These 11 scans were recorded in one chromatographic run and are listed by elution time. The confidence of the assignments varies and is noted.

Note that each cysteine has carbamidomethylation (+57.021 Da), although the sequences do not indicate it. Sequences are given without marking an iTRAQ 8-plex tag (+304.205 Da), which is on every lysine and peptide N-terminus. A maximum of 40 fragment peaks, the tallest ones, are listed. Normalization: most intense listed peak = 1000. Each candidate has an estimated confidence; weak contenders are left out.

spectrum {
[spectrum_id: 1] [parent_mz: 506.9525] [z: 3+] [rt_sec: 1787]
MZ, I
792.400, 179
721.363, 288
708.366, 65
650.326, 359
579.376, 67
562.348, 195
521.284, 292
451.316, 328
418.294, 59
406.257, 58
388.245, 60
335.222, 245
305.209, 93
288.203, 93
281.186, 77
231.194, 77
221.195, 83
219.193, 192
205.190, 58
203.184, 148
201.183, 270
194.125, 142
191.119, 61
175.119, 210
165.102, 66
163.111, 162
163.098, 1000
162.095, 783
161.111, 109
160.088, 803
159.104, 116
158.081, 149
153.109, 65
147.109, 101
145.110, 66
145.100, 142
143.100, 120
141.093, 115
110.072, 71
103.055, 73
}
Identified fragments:
cleaved tag	305.209
b1	406.257
y1	451.316
b2	521.284
y2-NH3	562.348
y2	579.376
b3	650.326
b4	721.363
b5	792.400
Shortlist:
1. TDEAAFQK selected as M+1 (confident, 99%)
Monoisotopic mass: 1516.8347 Da; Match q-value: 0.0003; Taxon: Homo sapiens

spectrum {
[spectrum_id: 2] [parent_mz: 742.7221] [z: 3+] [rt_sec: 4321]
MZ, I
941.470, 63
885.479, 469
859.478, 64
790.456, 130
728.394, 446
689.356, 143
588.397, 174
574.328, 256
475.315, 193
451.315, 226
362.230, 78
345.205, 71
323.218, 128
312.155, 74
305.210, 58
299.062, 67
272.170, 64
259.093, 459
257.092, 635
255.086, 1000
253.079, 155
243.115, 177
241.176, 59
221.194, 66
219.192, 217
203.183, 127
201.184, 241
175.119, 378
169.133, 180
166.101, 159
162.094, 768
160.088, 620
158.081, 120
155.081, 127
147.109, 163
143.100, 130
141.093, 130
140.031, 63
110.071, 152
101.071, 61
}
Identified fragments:
y1	175.119
cleaved tag	305.210
internal DVP	312.155
b1	362.230
b2	475.315
y6	574.328
b3	588.397
y7	689.356
b5	790.456
b6-H2O	859.478
y9	885.479
Shortlist:
1. GLLSDSM[Oxidation]TDVPVDTGVAAR selected as M+2 (probable, 90%)
Monoisotopic mass: 2223.1360 Da; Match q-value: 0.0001; Taxon: Homo sapiens

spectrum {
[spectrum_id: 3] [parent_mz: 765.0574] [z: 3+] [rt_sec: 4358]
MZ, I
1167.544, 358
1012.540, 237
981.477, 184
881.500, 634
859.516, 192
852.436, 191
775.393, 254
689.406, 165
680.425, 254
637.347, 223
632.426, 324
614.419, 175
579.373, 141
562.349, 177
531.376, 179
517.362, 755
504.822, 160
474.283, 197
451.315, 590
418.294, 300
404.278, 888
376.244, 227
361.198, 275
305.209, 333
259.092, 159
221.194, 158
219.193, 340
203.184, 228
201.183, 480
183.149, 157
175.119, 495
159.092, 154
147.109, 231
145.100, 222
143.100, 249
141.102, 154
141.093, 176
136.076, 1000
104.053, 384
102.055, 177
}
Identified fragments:
immonium E	102.055
immonium M	104.053
immonium Y	136.076
immonium W	159.092
y1	175.119
internal EE	259.092
y2	361.198
b1	404.278
y3	474.283
b2	517.362
y4	637.347
b3	680.425
y6	852.436
b5	881.500
y7	981.477
b6	1012.540
y9	1167.544
Shortlist:
1. VLYSNMLGEENTYLWR selected as M+1 (confident, 99%)
Monoisotopic mass: 2291.1563 Da; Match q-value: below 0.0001; Taxon: Homo sapiens

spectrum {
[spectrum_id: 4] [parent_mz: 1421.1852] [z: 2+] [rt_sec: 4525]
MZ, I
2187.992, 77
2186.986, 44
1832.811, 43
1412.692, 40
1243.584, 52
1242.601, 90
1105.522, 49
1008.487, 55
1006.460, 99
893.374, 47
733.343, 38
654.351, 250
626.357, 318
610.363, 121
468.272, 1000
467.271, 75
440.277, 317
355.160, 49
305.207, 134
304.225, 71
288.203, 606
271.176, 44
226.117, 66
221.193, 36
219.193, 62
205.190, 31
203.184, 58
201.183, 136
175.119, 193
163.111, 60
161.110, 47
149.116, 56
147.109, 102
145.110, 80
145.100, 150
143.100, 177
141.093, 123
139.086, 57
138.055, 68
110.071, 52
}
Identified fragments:
immonium H	110.071
y1	175.119
internal PQ	226.117
y2-NH3	271.176
y2	288.203
internal PQE	355.160
a1	440.277
b1	468.272
a2	626.357
b2	654.351
y6	733.343
y7	893.374
y8	1006.460
y9	1105.522
y10	1242.601
y12	1412.692
y19	2186.986
y19 13C	2187.992
Shortlist:
1. YWPQEAGEYAVHVLCNSEDIR selected as M+1 (confident, 99%)
Monoisotopic mass: 2839.3542 Da; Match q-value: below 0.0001; Taxon: Homo sapiens

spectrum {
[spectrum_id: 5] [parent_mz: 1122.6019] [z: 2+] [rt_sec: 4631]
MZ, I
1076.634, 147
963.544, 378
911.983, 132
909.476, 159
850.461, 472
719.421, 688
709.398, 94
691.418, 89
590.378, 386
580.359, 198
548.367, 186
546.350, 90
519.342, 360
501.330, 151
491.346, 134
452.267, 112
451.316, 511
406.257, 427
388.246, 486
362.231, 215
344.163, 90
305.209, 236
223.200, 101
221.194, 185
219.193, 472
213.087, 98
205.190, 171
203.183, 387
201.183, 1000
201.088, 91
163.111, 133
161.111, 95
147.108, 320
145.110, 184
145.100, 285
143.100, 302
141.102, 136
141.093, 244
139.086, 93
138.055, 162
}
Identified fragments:
internal AE	201.088
cleaved tag	305.209
b1	406.257
y1	451.316
a2	491.346
b2-H2O	501.330
b2	519.342
y2	580.359
b3	590.378
y3	709.398
b4	719.421
b5	850.461
y5	909.476
b6	963.544
b7	1076.634
Shortlist:
1. TLAEMLLQEAEEEK selected as M+2 (likely, 70%)
2. TLAEMLLQ[Deamidated]EAEEEK selected as M+1 (unlikely, 25%)
The 1 Da shift has two readings: isotope or deamidation.
Taxon: Homo sapiens

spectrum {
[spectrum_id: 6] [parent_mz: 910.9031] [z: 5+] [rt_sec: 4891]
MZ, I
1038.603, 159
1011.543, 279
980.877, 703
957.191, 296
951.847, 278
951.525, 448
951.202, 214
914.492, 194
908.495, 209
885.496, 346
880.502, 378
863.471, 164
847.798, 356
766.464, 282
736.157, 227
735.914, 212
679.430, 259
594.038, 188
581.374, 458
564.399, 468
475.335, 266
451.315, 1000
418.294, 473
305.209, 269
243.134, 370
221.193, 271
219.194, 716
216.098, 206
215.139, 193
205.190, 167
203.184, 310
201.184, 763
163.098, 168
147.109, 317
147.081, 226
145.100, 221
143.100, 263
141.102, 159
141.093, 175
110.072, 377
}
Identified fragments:
internal LE-CO	215.139
internal SQ	216.098
internal LE	243.134
cleaved tag	305.209
b1	418.294
y1	451.315
b3++	475.335
y2	564.399
b5++	581.374
b8+++	594.038
y3	679.430
y4	766.464
b15+++	847.798
y5-NH3	863.471
y5	880.502
b16+++	885.496
b18+++	957.191
b19+++	980.877
y6	1011.543
Shortlist:
1. IVKPN[Deamidated]GEKPDEFESGISQALLELEMNSDLK selected as M+2 (probable, 85%)
Monoisotopic mass: 4547.4755 Da; Taxon: Homo sapiens

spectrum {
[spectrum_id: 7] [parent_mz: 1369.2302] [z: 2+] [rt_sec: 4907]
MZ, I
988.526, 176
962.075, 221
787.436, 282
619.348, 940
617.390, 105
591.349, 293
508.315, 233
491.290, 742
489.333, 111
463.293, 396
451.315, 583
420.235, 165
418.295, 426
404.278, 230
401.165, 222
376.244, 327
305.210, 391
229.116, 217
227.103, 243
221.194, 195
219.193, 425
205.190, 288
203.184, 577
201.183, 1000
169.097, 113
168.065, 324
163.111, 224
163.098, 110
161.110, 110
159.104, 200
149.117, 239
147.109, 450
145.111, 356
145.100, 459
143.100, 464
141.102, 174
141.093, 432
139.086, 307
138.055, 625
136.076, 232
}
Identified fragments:
immonium Y	136.076
cleaved tag	305.210
y1	451.315
a1	463.293
b1	491.290
a2	591.349
b2	619.348
b4	787.436
y6	988.526
Shortlist:
1. WQPAIATVDSYVISYTGEK selected as M+1 (likely, 70%)

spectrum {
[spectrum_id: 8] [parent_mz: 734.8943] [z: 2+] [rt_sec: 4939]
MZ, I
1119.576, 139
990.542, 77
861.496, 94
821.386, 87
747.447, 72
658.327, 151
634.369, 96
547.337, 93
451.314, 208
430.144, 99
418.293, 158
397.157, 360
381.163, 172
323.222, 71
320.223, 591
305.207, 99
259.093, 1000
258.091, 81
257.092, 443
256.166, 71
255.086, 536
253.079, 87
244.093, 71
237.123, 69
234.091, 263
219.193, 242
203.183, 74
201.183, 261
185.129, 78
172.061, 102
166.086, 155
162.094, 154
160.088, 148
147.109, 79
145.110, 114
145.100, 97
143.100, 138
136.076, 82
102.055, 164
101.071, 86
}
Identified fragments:
immonium E	102.055
y1	166.086
y2	237.123
b1	418.293
b2	547.337
b3	634.369
b4	747.447
b5	861.496
b6	990.542
b7	1119.576
Shortlist:
1. IESLNEEIAF (probable, 90%)
Monoisotopic mass: 1467.7764 Da; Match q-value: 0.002; Taxon: Homo sapiens

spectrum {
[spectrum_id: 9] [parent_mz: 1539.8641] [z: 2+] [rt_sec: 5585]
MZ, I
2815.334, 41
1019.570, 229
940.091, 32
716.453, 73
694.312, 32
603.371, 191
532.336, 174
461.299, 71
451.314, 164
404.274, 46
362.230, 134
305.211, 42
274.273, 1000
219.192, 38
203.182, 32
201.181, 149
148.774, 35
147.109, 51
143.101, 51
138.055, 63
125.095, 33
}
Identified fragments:
cleaved tag	305.211
b1	362.230
y1	451.314
b2	461.299
b3	532.336
b4	603.371
b5	716.453
b8	1019.570
Shortlist:
1. GVAALTSDPAVQAIVLDTASDVLDK selected as M+1 (probable, 90%)
Monoisotopic mass: 3076.7117 Da; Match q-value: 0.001; Taxon: Homo sapiens

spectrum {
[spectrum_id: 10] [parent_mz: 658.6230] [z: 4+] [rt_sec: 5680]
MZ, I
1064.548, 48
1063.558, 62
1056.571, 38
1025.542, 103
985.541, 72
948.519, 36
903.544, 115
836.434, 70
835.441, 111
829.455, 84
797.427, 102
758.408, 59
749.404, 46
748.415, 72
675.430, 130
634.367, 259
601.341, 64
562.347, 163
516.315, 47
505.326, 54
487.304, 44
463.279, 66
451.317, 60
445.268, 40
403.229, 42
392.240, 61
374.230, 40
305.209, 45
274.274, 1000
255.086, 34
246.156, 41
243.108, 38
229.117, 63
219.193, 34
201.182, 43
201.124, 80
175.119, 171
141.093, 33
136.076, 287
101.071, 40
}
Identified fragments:
immonium Q	101.071
y1	175.119
cleaved tag	305.209
y3	403.229
b2-H2O	445.268
b2	463.279
y4	516.315
b3	562.347
b4	675.430
y6	758.408
y7	829.455
b6	903.544
y9	985.541
y10	1056.571
Shortlist:
1. GTVLLDLQETSLAGVANQLLDR selected as M+1 (confident, 98%)
Monoisotopic mass: 2629.4593 Da; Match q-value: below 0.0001; Taxon: Homo sapiens

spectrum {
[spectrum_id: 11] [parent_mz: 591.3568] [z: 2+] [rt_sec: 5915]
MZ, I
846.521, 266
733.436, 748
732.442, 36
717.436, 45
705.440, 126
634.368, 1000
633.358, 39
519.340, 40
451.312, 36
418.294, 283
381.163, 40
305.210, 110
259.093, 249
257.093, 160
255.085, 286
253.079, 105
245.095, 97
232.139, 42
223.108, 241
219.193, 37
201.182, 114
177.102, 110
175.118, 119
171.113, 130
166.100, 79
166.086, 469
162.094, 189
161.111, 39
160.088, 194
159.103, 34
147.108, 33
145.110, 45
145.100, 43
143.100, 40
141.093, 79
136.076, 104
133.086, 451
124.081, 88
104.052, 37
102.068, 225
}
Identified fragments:
y1	166.086
internal IG	171.113
y2	223.108
cleaved tag	305.210
b1	418.294
b2	519.340
b3	634.368
a4	705.440
b4	733.436
b5	846.521
Shortlist:
1. ITDVIIGF (confident, 99%)
Monoisotopic mass: 1180.7010 Da; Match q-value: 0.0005; Taxon: Homo sapiens

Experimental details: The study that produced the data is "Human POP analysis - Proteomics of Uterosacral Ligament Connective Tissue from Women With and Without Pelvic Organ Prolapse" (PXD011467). The origin of the sample is Homo sapiens. Recorded for this sample: material: uterosacral ligament connective tissue. Digestion: trypsin. The spectra were recorded on Q Exactive.